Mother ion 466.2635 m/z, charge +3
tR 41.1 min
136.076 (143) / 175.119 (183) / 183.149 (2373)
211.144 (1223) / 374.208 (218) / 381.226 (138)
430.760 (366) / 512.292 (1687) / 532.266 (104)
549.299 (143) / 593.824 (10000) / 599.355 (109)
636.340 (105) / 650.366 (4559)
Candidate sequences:
1. PLYYVVIMSRR (0.99)
Elemental formula: C65H105N17O15S
Precursor error: -0.7 ppm
Intensity explained: 99%
Ion assignments:
136.076 (143) [imm. Y] / 175.119 (183) [y1] / 183.149 (2373) [a2]
211.144 (1223) [b2] / 374.208 (218) [b3] / 381.226 (138) [y6^2+]
430.760 (366) [y7^2+] / 512.292 (1687) [y8^2+] / 532.266 (104) [y4-NH3]
549.299 (143) [y4] / 593.824 (10000) [y9^2+] / 599.355 (109) [none]
636.340 (105) [b5] / 650.366 (4559) [y10^2+]

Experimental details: Conditions of this sample: run type: standard. Fragmentation technique: HCD. The sample consists of synthetic peptides.